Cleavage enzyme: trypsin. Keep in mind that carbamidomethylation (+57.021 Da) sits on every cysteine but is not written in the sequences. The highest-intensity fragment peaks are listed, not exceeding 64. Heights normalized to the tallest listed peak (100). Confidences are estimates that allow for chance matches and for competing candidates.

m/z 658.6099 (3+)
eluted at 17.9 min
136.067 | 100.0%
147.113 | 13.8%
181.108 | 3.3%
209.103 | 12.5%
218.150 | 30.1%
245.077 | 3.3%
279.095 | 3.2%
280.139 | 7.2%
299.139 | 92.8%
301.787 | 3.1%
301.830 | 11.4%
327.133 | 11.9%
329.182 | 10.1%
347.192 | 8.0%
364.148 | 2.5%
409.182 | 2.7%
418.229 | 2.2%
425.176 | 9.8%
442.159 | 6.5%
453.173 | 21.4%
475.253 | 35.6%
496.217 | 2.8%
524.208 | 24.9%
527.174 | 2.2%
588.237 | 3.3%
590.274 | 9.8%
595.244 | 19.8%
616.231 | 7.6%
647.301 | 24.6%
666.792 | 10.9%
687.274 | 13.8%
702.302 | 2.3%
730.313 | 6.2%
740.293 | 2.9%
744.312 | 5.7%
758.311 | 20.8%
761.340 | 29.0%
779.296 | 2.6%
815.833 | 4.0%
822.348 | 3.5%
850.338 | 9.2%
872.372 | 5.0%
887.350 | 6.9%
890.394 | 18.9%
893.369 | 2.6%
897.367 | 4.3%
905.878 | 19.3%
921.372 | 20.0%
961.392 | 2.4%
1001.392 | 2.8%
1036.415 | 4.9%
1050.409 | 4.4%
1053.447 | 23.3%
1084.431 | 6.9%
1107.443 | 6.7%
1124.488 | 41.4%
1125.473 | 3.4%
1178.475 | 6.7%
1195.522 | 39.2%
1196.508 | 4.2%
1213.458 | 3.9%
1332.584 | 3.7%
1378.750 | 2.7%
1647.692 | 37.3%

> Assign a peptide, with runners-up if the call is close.
YYDEAHAAYENGDGAEAK, 0.99

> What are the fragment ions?
a2 299.139; y11 1124.488; y12 1195.522; y16 1647.692; y5 475.253; y2 218.150; y8 761.340; y7 647.301; y10 1053.447; int DEAH 453.173; y15-NH3++ 758.311; b8 921.372; y17++ 905.878; y9 890.394; y1 147.113; int AH 209.103; b2 327.133; y13++ 666.792; y3-H2O 329.182; y6 590.274; b7 850.338; y3 347.192; int AHA 280.139; b9 1084.431; y12-NH3 1178.475; y11-NH3 1107.443; b3 442.159; y8-NH3 744.312; y9-H2O 872.372; y10-NH3 1036.415; y17-NH3++ 897.367; y16-NH3++ 815.833; b10 1213.458; y13 1332.584; int AH-CO 181.108; int DE 245.077; int YD 279.095; int EAHA 409.182; b6 779.296; int AYE 364.148; y14++ 702.302; y4 418.229

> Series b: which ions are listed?
b2, b3, b6, b7, b8, b9 and b10.

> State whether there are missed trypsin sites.
The peptide contains none.